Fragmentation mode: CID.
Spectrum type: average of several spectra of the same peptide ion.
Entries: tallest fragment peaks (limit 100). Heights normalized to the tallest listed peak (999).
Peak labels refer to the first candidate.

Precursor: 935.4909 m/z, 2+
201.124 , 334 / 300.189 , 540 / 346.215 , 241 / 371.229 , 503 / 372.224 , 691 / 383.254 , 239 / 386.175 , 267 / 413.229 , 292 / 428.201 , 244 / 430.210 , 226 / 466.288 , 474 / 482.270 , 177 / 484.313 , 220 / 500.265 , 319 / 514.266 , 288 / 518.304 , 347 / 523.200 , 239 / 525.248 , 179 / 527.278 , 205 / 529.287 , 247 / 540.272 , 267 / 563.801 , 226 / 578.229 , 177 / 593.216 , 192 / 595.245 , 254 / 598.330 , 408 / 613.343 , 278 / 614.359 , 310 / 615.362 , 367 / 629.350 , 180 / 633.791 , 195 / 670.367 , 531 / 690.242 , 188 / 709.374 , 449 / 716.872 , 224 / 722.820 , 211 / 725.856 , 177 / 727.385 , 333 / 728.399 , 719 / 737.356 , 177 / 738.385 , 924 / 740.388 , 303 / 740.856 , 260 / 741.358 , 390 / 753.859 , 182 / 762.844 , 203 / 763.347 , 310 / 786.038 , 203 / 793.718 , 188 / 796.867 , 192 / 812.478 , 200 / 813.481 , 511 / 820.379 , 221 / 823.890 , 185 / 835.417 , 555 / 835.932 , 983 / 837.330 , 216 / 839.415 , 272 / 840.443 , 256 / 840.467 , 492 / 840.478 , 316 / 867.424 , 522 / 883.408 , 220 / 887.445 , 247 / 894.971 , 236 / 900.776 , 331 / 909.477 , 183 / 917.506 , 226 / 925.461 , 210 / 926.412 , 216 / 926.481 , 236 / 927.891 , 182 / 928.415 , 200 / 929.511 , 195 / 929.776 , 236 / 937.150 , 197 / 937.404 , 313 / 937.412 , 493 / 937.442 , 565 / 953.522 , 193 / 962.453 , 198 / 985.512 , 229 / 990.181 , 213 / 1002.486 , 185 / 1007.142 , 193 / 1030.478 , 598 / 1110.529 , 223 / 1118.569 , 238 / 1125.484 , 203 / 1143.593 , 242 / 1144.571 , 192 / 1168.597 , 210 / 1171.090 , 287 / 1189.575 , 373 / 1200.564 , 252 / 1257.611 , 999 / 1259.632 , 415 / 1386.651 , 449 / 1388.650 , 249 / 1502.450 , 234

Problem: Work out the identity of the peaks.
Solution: y4 = 518.304, y6 = 738.385, y7 = 867.424, y8 = 1030.478, y9 = 1143.593, y10 = 1200.564, y11 = 1257.611, y12 = 1386.651, y15^2 = 835.417, b2 = 201.124, b3 = 300.189, b4 = 371.229, b5 = 484.313, b6 = 613.343, b7 = 670.367, b8 = 727.385, b9 = 840.478, b12 = 1189.575, y13-H2O^2 = 741.358, b5-H2O = 466.288, b8-H2O = 709.374, b10-H2O = 985.512, a9 = 812.478, precursor-H2O^2 = 926.481, internal VVAI = 383.254, internal VAIE = 413.229, y15^2+i = 835.932

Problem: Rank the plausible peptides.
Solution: {"TVVAIEGGLYEGYPVFR": "99%"}

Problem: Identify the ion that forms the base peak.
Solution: m/z 1257.611 is due to y11, that is, the last 11 residues (GGLYEGYPVFR), charge 1+.

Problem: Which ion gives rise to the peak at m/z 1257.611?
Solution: That peak, m/z 1257.611, is y11: the last 11 residues (GGLYEGYPVFR), charge 1+.